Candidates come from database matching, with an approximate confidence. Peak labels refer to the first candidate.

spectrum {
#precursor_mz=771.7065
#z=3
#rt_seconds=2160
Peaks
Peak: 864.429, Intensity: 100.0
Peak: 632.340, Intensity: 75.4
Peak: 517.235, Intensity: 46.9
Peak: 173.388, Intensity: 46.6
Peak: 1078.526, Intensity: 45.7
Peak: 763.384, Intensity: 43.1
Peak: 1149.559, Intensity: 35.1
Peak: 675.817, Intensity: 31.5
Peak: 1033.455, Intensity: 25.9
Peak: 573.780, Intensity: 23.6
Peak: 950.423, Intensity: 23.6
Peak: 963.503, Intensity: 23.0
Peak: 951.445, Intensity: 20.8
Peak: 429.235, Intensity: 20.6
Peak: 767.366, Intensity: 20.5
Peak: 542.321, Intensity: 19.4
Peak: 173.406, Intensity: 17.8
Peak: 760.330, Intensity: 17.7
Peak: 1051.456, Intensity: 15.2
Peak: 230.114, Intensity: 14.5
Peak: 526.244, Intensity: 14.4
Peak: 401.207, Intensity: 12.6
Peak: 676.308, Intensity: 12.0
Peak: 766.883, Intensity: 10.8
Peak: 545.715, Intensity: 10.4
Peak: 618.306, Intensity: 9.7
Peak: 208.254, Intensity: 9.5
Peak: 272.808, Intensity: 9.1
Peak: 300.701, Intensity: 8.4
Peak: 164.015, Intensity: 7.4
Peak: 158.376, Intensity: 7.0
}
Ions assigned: 230.114: y4-NH3^2, 401.207: int. TLAD, 517.235: b9-H2O^2, 526.244: b9^2, 573.780: b10-H2O^2, 618.306: b11^2, 632.340: y6, 675.817: b12^2, 763.384: y7, 766.883: b14-H2O^2, 767.366: b14-NH3^2, 864.429: y8, 950.423: b8, 963.503: y9, 1033.455: b9-H2O, 1051.456: b9, 1078.526: y10, 1149.559: y11
First choice: QHPSEEEITLADVTMGVTEAR [very likely, 90%]
PTMs: none; Formula: C96H157N27O37S; Monoisotopic mass: 2312.0954 Da; Precursor error: +1.0 ppm; Protein: Orc1-like AAA ATPase domain-containing protein (FEAC_20330, A0A0D8FSQ2); Observed mass: 2312.098 Da

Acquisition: Biological source: Ferrimicrobium acidiphilum DSM 19497. Digestion was done with trypsin. Spectra from Orbitrap Fusion, fragmentation method HCD.